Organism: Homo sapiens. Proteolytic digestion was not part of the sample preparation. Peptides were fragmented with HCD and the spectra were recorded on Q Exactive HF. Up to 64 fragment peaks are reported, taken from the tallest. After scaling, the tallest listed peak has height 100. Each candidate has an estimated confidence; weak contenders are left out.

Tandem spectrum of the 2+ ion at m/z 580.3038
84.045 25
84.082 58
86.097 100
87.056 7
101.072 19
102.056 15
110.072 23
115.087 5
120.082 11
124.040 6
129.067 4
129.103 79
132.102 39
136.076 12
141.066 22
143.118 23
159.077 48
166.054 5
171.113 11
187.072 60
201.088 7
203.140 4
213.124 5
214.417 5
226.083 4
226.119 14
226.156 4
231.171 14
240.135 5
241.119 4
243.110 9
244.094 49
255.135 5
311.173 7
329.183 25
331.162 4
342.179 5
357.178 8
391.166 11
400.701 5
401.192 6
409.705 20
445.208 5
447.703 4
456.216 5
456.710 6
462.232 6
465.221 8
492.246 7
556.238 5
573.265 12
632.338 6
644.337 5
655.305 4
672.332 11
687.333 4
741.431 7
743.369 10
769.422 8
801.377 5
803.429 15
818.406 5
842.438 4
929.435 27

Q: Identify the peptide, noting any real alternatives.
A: GEGLSDKNQVL
Certainty: 99%

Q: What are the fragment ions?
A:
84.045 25 E-H2O immonium
84.082 58 K-NH3 immonium
86.097 100 L/I immonium
87.056 7 N immonium
101.072 19 Q immonium
102.056 15 E immonium
110.072 23 ?
115.087 5 ?
120.082 11 ?
124.040 6 ?
129.067 4 ?
129.103 79 ?
132.102 39 y1
136.076 12 ?
141.066 22 ?
143.118 23 internal-GL-CO
159.077 48 a2
166.054 5 ?
171.113 11 internal-GL
187.072 60 b2
201.088 7 ?
203.140 4 ?
213.124 5 ?
214.417 5 ?
226.083 4 b3-H2O
226.119 14 ?
226.156 4 ?
231.171 14 y2
240.135 5 ?
241.119 4 ?
243.110 9 internal-NQ
244.094 49 b3
255.135 5 ?
311.173 7 ?
329.183 25 a4
331.162 4 internal-SDK
342.179 5 internal-NQV
357.178 8 b4
391.166 11 ?
400.701 5 ?
401.192 6 b8(2+)
409.705 20 ?
445.208 5 internal-SDKN
447.703 4 ?
456.216 5 b9-H2O(2+)
456.710 6 b9-NH3(2+)
462.232 6 ?
465.221 8 b9(2+)
492.246 7 ?
556.238 5 ?
573.265 12 ?
632.338 6 ?
644.337 5 ?
655.305 4 ?
672.332 11 ?
687.333 4 b7
741.431 7 ?
743.369 10 ?
769.422 8 ?
801.377 5 b8
803.429 15 y7
818.406 5 ?
842.438 4 ?
929.435 27 b9